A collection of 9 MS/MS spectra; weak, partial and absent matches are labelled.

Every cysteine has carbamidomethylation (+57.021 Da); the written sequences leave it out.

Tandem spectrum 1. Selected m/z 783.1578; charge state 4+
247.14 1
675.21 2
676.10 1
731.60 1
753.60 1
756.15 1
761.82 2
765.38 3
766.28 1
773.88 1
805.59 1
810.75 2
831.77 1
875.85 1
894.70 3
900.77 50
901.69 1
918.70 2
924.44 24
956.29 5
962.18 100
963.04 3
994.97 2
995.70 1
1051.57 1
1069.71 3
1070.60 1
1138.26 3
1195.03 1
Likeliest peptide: FVLAPLTHISSNDDGTISDVELPYIEKR
ID confidence: 0.90
Species: Staphylococcus aureus
Assignments: {"y19^2+": 1069.71, "y24^3+": 900.77, "y25^3+": 924.44, "y26^3+": 962.18}

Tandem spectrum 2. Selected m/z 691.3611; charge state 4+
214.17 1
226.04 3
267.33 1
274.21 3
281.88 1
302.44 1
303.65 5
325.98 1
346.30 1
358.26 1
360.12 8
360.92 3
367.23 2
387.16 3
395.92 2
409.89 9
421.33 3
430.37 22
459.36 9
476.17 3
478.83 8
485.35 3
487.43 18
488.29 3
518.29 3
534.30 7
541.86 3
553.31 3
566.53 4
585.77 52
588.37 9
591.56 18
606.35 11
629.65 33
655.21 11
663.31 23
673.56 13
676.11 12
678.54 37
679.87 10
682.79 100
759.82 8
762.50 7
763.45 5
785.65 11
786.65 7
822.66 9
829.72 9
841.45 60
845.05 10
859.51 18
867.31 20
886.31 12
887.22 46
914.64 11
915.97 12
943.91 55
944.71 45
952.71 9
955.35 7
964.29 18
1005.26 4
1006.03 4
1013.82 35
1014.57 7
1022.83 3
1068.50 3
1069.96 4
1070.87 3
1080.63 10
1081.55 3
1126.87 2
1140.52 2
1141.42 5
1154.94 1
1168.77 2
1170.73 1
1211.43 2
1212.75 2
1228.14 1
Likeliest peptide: QLGSTHIVVGRPITQSDNPVESYHK
ID confidence: 0.99
Species: Staphylococcus aureus
Assignments: {"y4": 534.30, "y5": 663.31, "y6": 762.50, "y7": 859.51, "y10^2+": 588.37, "y15^2+": 886.31, "y16^2+": 914.64, "y17^2+": 964.29, "y18^2+": 1013.82, "y18^3+": 676.11, "y23^3+": 841.45, "b13^2+": 679.87, "b18^2+": 952.71, "b6-H2O": 606.35, "b15-H2O^2+": 785.65, "y7^2+ or y3-NH3": 430.37, "a5 or b9-H2O^2+": 459.36, "y13^2+ or y20^3+": 759.82}

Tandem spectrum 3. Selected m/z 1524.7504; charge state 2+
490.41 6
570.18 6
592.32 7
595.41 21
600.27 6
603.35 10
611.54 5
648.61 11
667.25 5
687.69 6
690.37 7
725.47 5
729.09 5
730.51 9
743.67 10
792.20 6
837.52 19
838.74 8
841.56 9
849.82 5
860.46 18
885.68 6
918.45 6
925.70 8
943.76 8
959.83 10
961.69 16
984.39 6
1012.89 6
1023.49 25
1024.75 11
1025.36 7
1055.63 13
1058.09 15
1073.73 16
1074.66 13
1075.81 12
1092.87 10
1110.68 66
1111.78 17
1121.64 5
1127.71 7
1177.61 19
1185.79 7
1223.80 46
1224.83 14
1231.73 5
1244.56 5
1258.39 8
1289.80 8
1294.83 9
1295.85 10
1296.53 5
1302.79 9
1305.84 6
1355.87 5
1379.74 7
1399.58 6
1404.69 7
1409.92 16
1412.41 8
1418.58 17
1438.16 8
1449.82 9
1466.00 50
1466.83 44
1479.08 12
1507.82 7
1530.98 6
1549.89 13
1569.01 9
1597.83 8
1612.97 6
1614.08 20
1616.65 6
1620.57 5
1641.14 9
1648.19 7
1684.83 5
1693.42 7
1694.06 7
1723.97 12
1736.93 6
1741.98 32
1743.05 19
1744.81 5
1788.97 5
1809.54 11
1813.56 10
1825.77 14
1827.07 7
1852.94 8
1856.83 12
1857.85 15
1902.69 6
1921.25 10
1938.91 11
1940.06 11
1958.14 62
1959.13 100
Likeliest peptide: STFNNTIVTITDEFGNALSWSSAGALGFK
ID confidence: 0.90
Species: Staphylococcus aureus
Assignments: {"y6": 592.32, "y9": 837.52, "y10": 1023.49, "y11": 1110.68, "y12": 1223.80, "y13": 1294.83, "y15": 1466.00, "y17": 1741.98, "y18": 1856.83, "y19": 1958.14, "b17": 1825.77, "b18": 1938.91, "y17-H2O": 1723.97, "b8-NH3": 860.46, "b9-NH3": 961.69, "b10-H2O": 1073.73, "b12-H2O": 1289.80, "b16-H2O": 1736.93, "y11 isotope": 1111.78, "y12 isotope": 1224.83, "y15 isotope": 1466.83, "y17 isotope": 1743.05, "y18 isotope": 1857.85, "b18 isotope": 1940.06}

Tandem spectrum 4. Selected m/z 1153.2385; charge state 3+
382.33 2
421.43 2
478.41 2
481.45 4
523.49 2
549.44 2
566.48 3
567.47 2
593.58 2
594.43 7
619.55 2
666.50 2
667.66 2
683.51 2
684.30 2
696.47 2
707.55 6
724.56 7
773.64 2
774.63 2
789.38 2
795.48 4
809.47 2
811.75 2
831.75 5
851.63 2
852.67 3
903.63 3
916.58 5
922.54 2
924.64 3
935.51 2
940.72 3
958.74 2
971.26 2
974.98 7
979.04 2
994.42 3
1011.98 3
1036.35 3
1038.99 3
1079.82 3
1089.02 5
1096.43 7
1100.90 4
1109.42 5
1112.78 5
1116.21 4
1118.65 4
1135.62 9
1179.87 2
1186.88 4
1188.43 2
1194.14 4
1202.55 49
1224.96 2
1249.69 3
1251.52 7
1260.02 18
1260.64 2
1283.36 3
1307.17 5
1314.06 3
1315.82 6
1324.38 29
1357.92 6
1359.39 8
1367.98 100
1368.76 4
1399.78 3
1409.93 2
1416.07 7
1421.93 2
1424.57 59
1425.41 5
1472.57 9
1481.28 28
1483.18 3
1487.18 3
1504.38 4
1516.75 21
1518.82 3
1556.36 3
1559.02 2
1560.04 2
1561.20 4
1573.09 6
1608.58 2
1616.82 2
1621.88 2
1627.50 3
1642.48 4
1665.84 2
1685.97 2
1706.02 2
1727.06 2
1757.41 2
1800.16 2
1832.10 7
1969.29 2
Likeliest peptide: GAANLALISEDPDLMDGIDSQKLQAFQQQNAR
ID confidence: 0.90
Species: Staphylococcus aureus
Assignments: {"y16": 1832.10, "y16^2+": 916.58, "y21^2+": 1202.55, "y22^2+": 1260.02, "y23^2+": 1324.38, "y24^2+": 1367.98, "y25^2+": 1424.57, "b8": 724.56, "b26^2+": 1357.92, "b27^2+": 1421.93, "b31^2+": 1642.48, "y26-NH3^2+": 1472.57, "b12-NH3": 1135.62, "b13-H2O": 1249.69}

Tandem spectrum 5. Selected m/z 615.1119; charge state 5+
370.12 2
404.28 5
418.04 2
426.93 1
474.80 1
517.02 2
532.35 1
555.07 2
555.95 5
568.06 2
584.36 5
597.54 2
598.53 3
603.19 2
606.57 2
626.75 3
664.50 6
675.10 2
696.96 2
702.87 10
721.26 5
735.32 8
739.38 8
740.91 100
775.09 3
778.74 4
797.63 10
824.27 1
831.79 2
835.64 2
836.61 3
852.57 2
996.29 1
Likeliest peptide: HIESTNGINDDDVIVTHDAVRPFLTHR
ID confidence: 0.90
Species: Staphylococcus aureus
Assignments: {"y10^2+": 606.57, "y13^2+": 775.09, "y18^3+": 702.87, "y19^3+": 740.91, "y21^3+": 797.63, "b7": 739.38, "b7^2+": 370.12, "b8": 852.57, "b7-H2O": 721.26}

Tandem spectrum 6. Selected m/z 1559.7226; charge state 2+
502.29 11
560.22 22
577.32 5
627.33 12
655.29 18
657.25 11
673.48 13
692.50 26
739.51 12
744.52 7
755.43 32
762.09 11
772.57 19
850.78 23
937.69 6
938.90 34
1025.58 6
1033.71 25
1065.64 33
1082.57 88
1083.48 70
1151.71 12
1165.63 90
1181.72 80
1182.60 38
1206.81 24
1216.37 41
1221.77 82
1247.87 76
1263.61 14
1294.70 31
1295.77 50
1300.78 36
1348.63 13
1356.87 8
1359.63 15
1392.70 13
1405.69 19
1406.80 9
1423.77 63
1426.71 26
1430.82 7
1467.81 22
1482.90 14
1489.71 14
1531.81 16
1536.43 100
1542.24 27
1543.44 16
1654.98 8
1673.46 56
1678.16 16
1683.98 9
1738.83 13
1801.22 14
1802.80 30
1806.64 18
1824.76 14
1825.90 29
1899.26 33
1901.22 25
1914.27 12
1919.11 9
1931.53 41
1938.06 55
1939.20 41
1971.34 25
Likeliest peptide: TVTFVELPGDEEESYQIVGSAESDAFNGK
ID confidence: 0.60
Assignments: {"y10": 1025.58, "y11": 1082.57, "y12": 1181.72, "y13": 1294.70, "y23^2+": 1221.77, "b17": 1938.06, "y14-NH3": 1405.69, "y16-H2O": 1654.98, "b7-H2O": 772.57, "y11 isotope": 1083.48, "y12 isotope": 1182.60, "y14-NH3 isotope": 1406.80, "b17 isotope": 1939.20}

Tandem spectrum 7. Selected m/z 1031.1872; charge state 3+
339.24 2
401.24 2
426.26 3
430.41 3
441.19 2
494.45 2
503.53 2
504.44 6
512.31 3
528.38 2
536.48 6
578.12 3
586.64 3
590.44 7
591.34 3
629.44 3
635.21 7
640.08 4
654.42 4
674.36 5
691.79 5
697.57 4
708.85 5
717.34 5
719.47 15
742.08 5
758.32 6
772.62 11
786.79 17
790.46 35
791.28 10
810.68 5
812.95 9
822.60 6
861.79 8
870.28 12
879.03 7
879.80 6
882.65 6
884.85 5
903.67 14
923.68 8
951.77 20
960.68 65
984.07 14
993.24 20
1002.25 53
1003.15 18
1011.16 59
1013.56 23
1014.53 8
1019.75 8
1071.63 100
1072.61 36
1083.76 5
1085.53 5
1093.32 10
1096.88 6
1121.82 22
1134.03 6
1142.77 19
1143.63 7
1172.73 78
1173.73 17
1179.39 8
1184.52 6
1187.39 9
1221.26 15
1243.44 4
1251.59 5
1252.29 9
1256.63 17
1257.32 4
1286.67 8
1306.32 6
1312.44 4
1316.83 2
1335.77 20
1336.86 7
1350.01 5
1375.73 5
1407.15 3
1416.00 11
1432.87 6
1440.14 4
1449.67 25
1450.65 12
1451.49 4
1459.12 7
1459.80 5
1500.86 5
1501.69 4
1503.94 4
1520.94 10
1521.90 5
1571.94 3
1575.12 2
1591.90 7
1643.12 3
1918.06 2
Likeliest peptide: GSERPVAILCTSGTAAANYTPAIAESQISR
ID confidence: 0.99
Species: Staphylococcus aureus
Assignments: {"y5": 590.44, "y6": 719.47, "y7": 790.46, "y8": 903.67, "y10": 1071.63, "y10^2+": 536.48, "y11": 1172.73, "y12": 1335.77, "y13": 1449.67, "y14": 1520.94, "y15": 1591.90, "y17^2+": 882.65, "b4": 430.41, "b7": 697.57, "b9": 923.68, "b10": 1083.76, "b15": 1500.86, "b16": 1571.94, "b16^2+": 786.79, "b18^2+": 879.03, "b19^2+": 960.68, "b20^2+": 1011.16, "b24^2+": 1187.39, "b25^2+": 1251.59, "b28^2+": 1416.00, "y13-NH3": 1432.87, "b17-H2O^2+": 812.95, "b18-H2O^2+": 870.28, "b19-H2O^2+": 951.77, "b20-H2O^2+": 1002.25, "b23-H2O^2+": 1142.77, "y5 isotope": 591.34, "y7 isotope": 791.28, "y10 isotope": 1072.61, "y11 isotope": 1173.73, "y12 isotope": 1336.86, "y13 isotope": 1450.65, "b15 isotope": 1501.69, "y14 isotope": 1521.90}

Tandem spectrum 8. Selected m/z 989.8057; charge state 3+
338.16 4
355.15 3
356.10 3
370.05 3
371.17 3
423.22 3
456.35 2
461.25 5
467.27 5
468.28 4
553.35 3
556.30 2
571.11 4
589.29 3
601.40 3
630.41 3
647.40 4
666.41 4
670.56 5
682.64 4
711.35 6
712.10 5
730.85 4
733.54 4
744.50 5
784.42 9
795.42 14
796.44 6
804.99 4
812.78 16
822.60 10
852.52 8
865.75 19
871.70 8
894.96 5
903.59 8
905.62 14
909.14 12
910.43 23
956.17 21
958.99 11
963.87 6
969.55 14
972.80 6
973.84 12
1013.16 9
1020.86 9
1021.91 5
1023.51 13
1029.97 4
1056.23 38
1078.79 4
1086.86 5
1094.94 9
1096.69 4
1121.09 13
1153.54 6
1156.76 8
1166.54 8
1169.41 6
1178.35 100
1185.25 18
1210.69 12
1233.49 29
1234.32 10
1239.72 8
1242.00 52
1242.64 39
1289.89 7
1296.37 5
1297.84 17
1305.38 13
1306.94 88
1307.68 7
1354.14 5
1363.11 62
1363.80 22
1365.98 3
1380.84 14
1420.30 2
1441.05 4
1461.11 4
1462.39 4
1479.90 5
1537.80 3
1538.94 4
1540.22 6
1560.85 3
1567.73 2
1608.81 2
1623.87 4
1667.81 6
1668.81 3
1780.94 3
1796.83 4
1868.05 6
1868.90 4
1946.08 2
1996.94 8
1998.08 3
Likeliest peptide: ELIEQDESITSVLTKEELDECFDPK
ID confidence: 0.99
Species: Staphylococcus aureus
Assignments: {"y5": 666.41, "y6": 795.42, "y7": 910.43, "y8": 1023.51, "y13": 1623.87, "y13^2+": 812.78, "y15^2+": 905.62, "y16^2+": 956.17, "y18^2+": 1056.23, "y20^2+": 1178.35, "y21^2+": 1242.00, "y22^2+": 1306.94, "b22^2+": 1305.38, "y21-H2O^3+": 822.60, "y22-H2O^2+": 1297.84, "b3-H2O": 338.16, "b4-H2O": 467.27, "b6-NH3": 711.35, "b18-H2O^2+": 1020.86, "y21-H2O^2+ or y21-NH3^2+": 1233.49, "y23^2+ or b23^2+": 1363.11, "y6 isotope": 796.44}

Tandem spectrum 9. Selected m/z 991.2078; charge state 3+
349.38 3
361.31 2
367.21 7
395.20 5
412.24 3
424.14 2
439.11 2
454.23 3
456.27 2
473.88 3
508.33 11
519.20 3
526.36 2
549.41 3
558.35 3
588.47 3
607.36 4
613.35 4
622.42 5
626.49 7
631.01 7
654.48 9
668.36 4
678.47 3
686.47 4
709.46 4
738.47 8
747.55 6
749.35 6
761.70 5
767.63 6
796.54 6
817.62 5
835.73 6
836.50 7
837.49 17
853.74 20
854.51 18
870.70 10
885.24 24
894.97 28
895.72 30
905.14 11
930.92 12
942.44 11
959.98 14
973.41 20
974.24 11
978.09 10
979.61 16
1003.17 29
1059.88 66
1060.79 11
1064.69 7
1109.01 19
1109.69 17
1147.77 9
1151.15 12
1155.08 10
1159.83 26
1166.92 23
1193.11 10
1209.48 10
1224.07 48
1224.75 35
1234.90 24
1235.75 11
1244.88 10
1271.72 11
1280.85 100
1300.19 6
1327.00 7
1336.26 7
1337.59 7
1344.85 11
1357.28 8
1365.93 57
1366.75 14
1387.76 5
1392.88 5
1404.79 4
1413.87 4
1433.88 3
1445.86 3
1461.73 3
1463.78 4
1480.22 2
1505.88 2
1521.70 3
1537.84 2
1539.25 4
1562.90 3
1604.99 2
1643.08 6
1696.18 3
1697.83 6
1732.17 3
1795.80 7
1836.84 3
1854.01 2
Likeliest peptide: QLGIIDDVISEPLGGAHKDIEQQALAIK
ID confidence: 0.90
Species: Staphylococcus aureus
Assignments: {"y14": 1521.70, "y14^2+": 761.70, "y17^2+": 894.97, "y18^2+": 959.98, "y19^2+": 1003.17, "y20^2+": 1059.88, "y21^2+": 1109.01, "y22^2+": 1166.92, "y23^2+": 1224.07, "y24^2+": 1280.85, "y26^2+": 1365.93, "b4": 412.24, "y24-H2O^2+": 1271.72, "b4-NH3": 395.20, "b6-H2O": 622.42, "b8-H2O": 836.50, "b5-NH3 or y14^3+": 508.33, "b8-NH3 or y16-H2O^2+": 837.49, "b26^3+ or y26-H2O^3+": 905.14}

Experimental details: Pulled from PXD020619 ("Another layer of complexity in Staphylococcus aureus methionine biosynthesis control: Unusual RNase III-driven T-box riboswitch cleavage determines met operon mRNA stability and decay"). The specimen is from Staphylococcus aureus subsp. aureus str. Newman. The enzyme used for digestion was trypsin. Fragment masses are of low resolution, good to about 0.5 m/z.